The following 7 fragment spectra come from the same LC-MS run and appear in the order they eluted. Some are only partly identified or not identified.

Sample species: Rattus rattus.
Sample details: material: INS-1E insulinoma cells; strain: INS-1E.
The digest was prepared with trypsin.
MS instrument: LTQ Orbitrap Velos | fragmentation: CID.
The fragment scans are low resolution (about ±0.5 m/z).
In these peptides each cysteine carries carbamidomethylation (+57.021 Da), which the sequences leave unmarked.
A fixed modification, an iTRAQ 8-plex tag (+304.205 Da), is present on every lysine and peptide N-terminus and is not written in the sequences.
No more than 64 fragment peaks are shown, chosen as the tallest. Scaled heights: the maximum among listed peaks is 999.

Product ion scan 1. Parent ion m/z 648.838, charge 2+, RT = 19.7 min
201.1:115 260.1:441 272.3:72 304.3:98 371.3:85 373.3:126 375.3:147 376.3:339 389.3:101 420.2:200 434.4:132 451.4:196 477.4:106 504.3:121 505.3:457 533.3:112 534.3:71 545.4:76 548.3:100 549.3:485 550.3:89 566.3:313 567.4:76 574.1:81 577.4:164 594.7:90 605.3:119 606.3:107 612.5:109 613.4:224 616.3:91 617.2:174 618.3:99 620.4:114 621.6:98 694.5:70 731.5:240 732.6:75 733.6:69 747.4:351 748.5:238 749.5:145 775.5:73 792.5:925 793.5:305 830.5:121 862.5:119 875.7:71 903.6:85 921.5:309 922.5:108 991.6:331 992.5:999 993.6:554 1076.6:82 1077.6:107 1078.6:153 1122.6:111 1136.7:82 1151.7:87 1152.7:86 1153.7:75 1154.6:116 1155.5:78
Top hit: AEPEVYER
Match confidence: 85%
Calculated mass: 1295.6664 Da
Measured neutral mass: 1295.661 Da
Ion assignments:
m/z 792.5: y6
m/z 549.3: y4-NH3
m/z 505.3: b2
m/z 376.3: b1
m/z 566.3: y4
m/z 921.5: y7
m/z 793.5: y6 M+1
m/z 731.5: b4
m/z 830.5: b5
m/z 1122.6: b7
m/z 922.5: y7 M+1
m/z 477.4: a2
m/z 548.3: y4-H2O
m/z 304.3: y2
m/z 550.3: y4-NH3 M+1
m/z 567.4: y4 M+1
m/z 732.6: b4 M+1
m/z 775.5: y6-NH3

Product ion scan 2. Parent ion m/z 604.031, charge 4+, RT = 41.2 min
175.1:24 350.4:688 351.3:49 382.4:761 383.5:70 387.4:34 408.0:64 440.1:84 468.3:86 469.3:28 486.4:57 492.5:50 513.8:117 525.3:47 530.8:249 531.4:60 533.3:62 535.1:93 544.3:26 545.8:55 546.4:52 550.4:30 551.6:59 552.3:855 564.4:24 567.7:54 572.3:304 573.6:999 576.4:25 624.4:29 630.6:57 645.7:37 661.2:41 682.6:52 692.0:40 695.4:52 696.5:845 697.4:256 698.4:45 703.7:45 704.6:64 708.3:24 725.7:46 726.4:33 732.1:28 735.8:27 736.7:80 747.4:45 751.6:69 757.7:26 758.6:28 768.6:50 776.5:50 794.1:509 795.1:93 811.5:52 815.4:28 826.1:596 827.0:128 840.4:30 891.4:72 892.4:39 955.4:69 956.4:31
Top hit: YLDDRYEM(+15.99)EDGRVM(+15.99)ER
Match confidence: 65%
Measured neutral mass: 2412.095 Da
Ion assignments:
m/z 573.6: y13+++
m/z 696.5: b3
m/z 382.4: y6++
m/z 826.1: b10++
m/z 697.4: b3 M+1
m/z 535.1: y12+++
m/z 468.3: b1
m/z 440.1: y7++ or a1
m/z 811.5: b4
m/z 550.4: y4
m/z 469.3: b1 M+1
m/z 175.1: y1

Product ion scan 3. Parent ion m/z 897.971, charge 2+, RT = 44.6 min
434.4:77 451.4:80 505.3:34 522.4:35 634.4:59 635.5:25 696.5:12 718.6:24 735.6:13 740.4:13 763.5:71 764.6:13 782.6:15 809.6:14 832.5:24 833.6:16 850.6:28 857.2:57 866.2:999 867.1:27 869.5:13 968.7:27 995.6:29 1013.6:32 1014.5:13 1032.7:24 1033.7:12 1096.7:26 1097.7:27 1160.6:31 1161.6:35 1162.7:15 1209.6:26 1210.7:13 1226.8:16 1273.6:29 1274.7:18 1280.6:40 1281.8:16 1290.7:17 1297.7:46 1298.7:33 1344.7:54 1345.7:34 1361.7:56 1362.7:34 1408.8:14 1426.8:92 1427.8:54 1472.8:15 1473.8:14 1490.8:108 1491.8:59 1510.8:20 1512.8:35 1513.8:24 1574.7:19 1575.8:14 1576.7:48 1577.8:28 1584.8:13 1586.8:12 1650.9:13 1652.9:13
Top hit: EAEESYM(+15.99)LAK
Match confidence: 99%
Calculated mass: 1793.9331 Da
Measured neutral mass: 1793.927 Da
Ion assignments:
m/z 451.4: y1
m/z 763.5: b4
m/z 634.4: b3
m/z 1361.7: y9
m/z 1344.7: b9
m/z 522.4: y2
m/z 1161.6: y7
m/z 1345.7: b9 M+1
m/z 1362.7: y9 M+1
m/z 1013.6: b6
m/z 1160.6: b7
m/z 995.6: b6-H2O
m/z 850.6: b5
m/z 635.5: y3
m/z 1032.7: y6
m/z 832.5: b5-H2O
m/z 833.6: b5-H2O M+1
m/z 1162.7: y7 M+1
m/z 1033.7: y6 M+1

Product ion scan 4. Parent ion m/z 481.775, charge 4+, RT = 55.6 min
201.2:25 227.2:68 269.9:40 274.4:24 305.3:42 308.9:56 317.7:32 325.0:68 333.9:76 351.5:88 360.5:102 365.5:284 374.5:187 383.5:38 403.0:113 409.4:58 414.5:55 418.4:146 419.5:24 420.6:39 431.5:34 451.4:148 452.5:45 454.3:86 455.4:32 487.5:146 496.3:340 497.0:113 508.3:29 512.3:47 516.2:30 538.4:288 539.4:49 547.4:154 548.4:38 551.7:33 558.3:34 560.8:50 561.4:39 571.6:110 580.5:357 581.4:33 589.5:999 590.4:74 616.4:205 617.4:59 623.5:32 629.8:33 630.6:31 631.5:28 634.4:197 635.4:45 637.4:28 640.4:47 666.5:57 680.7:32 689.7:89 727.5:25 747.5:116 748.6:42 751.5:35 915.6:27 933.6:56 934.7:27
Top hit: LESLEDTHMIK
Match confidence: 35%
Measured neutral mass: 1923.071 Da
Ion assignments:
m/z 589.5: y7++
m/z 580.5: y7-H2O++
m/z 496.3: b6++
m/z 616.4: b3-H2O
m/z 634.4: b3
m/z 374.5: b4++
m/z 547.4: b2
m/z 451.4: y1
m/z 418.4: b1
m/z 487.5: b6-H2O++
m/z 747.5: b4
m/z 689.7: y9++
m/z 617.4: b3-H2O M+1
m/z 933.6: y5
m/z 452.5: y1 M+1
m/z 635.4: b3 M+1
m/z 748.6: b4 M+1
m/z 548.4: b2 M+1
m/z 915.6: y5-H2O
m/z 934.7: y5 M+1
m/z 419.5: b1 M+1

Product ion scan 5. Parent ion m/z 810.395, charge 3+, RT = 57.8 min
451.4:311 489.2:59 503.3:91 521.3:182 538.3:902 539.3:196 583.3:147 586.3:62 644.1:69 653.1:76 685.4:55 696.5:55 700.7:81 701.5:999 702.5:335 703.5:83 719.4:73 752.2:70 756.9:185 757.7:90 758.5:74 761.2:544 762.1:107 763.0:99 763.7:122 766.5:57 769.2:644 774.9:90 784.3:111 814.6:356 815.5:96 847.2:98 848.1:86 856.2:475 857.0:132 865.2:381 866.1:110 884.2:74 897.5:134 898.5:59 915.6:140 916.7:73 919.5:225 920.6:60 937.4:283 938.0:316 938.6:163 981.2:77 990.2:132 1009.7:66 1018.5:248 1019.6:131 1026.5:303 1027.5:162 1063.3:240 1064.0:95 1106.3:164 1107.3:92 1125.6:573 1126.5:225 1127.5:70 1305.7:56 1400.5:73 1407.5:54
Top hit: no reliable match
Measured neutral mass: 2428.163 Da

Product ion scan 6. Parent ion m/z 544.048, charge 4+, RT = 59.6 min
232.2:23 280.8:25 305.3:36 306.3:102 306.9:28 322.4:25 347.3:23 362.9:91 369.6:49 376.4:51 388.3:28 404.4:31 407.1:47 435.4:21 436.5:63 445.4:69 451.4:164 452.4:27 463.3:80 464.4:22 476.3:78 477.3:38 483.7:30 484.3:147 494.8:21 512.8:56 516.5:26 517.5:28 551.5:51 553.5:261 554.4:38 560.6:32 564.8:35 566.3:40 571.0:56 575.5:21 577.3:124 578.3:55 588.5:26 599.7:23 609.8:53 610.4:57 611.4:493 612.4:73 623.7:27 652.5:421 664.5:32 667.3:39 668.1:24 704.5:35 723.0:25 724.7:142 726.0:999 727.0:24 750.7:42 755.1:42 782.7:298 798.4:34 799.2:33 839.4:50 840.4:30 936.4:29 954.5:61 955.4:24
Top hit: ASPLKLDDFTEDGR picked at isotope +1
Match confidence: 90%
Calculated mass: 2171.1684 Da
Measured neutral mass: 2172.163 Da (M+1 peak)
Ion assignments:
m/z 553.5: b5++
m/z 577.3: y5
m/z 362.9: y6++
m/z 463.3: b2
m/z 476.3: y4
m/z 954.5: y8
m/z 578.3: y5 M+1
m/z 376.4: b1
m/z 839.4: y7
m/z 840.4: y7 M+1
m/z 955.4: y8 M+1
m/z 232.2: y2
m/z 464.4: b2 M+1

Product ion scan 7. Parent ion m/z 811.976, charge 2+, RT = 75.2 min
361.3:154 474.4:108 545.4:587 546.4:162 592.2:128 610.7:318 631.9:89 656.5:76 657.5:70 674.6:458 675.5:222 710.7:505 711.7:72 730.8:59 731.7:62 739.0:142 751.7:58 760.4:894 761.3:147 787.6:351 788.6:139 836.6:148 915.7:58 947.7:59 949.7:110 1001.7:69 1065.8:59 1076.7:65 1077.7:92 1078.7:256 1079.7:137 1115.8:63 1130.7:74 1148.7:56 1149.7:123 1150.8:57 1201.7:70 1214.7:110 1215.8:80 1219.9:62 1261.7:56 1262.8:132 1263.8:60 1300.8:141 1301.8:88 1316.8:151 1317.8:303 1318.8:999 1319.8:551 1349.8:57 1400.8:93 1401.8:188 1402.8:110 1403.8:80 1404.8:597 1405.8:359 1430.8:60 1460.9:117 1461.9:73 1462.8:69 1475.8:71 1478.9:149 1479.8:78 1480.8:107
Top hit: unknown
Measured neutral mass: 1621.937 Da